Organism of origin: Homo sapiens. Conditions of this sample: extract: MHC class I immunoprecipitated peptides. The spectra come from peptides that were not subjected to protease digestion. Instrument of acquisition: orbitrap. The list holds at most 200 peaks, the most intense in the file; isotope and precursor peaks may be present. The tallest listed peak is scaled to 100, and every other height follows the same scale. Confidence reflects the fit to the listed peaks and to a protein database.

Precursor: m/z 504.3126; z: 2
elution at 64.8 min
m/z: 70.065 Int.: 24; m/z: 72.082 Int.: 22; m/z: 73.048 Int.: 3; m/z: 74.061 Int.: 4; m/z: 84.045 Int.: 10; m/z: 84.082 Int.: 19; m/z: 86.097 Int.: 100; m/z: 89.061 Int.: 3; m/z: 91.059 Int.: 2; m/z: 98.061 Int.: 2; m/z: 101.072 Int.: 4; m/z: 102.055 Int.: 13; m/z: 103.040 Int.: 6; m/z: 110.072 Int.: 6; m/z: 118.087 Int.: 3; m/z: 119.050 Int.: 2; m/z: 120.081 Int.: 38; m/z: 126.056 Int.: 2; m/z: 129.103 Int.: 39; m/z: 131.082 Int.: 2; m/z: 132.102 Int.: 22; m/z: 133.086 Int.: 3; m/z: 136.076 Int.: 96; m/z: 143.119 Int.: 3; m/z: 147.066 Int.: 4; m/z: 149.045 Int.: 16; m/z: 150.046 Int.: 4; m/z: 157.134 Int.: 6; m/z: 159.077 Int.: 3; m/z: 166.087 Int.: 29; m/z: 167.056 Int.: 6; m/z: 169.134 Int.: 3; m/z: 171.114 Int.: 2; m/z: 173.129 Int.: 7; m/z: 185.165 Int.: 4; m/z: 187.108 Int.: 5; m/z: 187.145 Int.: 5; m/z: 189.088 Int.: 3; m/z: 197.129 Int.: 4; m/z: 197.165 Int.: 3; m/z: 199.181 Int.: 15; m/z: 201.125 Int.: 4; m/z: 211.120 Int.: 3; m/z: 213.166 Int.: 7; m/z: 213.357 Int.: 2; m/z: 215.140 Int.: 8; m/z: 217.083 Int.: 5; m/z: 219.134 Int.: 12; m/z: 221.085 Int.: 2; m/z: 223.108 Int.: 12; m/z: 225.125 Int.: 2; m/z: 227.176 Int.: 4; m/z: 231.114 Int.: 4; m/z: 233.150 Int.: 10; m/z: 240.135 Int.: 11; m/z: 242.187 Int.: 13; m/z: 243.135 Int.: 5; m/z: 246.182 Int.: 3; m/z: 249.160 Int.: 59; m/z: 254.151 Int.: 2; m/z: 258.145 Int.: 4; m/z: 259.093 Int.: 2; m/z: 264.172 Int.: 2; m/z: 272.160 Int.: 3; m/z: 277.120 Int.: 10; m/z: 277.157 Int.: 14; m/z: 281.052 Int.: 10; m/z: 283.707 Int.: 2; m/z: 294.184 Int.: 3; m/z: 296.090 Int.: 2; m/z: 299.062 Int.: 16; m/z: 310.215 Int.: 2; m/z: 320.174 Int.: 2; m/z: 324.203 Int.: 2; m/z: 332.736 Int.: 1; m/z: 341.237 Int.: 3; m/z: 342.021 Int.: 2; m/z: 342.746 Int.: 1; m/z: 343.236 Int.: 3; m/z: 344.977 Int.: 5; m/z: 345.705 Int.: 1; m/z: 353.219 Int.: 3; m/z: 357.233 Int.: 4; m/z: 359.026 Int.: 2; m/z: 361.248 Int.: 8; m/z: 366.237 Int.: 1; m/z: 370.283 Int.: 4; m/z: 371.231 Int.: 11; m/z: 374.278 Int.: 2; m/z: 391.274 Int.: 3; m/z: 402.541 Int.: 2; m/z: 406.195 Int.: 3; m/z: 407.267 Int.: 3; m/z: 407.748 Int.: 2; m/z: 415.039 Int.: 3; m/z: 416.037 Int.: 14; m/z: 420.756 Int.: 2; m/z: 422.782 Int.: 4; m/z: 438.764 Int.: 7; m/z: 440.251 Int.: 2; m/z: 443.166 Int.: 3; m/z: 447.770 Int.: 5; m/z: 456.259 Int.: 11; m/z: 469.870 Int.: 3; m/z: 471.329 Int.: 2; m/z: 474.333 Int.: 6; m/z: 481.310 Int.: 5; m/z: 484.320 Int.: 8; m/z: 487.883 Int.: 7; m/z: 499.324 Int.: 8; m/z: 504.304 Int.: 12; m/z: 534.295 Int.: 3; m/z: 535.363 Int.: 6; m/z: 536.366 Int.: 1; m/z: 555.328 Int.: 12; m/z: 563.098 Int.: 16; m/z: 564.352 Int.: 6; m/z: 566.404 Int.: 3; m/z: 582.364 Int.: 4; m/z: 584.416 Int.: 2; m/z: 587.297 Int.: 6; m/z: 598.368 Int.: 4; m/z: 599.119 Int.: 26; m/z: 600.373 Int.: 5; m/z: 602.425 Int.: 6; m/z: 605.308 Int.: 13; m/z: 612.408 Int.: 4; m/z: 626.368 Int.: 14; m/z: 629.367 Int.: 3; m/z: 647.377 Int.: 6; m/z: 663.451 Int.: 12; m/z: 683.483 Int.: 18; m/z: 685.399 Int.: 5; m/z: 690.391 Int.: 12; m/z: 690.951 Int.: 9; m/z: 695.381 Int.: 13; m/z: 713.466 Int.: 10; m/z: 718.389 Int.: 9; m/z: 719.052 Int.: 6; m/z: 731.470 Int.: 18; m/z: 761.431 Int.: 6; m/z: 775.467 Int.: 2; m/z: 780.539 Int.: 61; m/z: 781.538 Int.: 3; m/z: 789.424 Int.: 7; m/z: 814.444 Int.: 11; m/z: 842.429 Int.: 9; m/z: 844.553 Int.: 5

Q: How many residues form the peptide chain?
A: It has 8 residues.

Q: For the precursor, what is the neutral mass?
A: 1006.611 Da [(m/z − 1.00728) × 2].

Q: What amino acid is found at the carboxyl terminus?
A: Residue: leucine or isoleucine (L/I).

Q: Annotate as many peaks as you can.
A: Imm-T (74.061), Imm-E-H2O (84.045), Imm-K-NH3 (84.082), Imm-L/I (86.097), Imm-E (102.055), y1 (132.102), Imm-Y (136.076), y2-H2O (215.140), y2 (233.150), a2 (249.160), b2 (277.157), y3-H2O (343.236), internal LEK-H2O (353.219), y6-H2O(2+) (357.233), y3 (361.248), y6(2+) (366.237), internal KLK (370.283), internal LEK (371.231), b3 (406.195), y7(2+) (422.782), b7(2+) (438.764), internal KLKT (471.329), y4 (474.333), internal EKLK (499.324), b4 (534.295), y5-H2O (584.416), y5 (602.425), b5-H2O (629.367), b5 (647.377), y6-H2O (713.466), y6 (731.470), b6 (775.467), y7 (844.553)

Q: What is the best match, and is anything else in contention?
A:
1. YLEKLKTI	almost certain, 99%

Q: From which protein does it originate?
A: Plectin (PLEC, Q15149), residues 1221 to 1228.

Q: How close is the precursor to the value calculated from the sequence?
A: Error in ppm: +4.3 (calculated m/z 504.3104).

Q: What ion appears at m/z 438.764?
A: mz=438.764; ion=b7(2+); description=the first 7 residues (YLEKLKT), charge 2+

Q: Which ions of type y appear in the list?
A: y1, y2, y3, y4, y5, y6 and y7.